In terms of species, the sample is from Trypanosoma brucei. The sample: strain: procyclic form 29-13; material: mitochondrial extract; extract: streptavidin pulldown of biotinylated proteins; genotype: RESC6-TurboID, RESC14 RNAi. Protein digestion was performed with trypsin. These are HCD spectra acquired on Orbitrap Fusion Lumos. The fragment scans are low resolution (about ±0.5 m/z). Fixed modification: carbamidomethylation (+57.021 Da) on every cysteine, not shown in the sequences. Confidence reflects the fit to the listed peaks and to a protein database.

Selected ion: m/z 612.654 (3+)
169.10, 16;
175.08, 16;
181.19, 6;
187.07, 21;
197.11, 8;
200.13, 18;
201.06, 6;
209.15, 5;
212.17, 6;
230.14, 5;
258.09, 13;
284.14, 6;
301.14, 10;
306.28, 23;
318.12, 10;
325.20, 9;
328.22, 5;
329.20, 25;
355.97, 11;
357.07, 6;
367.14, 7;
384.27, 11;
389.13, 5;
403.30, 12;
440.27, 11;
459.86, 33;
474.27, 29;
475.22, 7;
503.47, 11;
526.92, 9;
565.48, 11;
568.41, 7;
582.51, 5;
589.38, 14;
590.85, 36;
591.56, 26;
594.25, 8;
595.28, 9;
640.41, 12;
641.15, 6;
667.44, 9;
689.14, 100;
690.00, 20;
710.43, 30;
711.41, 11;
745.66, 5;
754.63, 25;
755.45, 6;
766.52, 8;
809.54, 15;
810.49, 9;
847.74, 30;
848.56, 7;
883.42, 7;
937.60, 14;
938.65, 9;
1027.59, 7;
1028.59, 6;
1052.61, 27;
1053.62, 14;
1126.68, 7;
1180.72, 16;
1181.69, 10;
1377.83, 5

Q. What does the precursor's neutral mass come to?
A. Neutral mass = 3 × (m/z − 1.00728) = 1834.940 Da.

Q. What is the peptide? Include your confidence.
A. AAGEMPVKDQVVHAVER
Est. probability: 0.99
Other contenders: n/a

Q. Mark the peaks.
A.
175.08,y1+
403.30,y3+
474.27,y4+
306.28,y5++
710.43,y6+
355.97,y6++
809.54,y7+
937.60,y8+
1052.61,y9+
526.92,y9++
1180.72,y10+
590.85,y10++
640.41,y11++
689.14,y12++
459.86,y12+++
754.63,y13++
503.47,y13+++
847.74,y15++
565.48,y15+++
589.38,y16+++
200.13,b3+
329.20,b4+
1027.59,b10+
1126.68,b11+
594.25,y5-NH3+
745.66,y13-H2O++
766.52,b8-H2O+
475.22,y4+ isotope
711.41,y6+ isotope
810.49,y7+ isotope
938.65,y8+ isotope
1028.59,b10+ isotope
1053.62,y9+ isotope
1181.69,y10+ isotope

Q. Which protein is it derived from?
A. Uncharacterized protein (Tb10.26.0630, Q389K6), residues 943 to 959.

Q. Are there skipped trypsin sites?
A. The count is 1, after K8.

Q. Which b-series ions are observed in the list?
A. b3, b4, b10 and b11.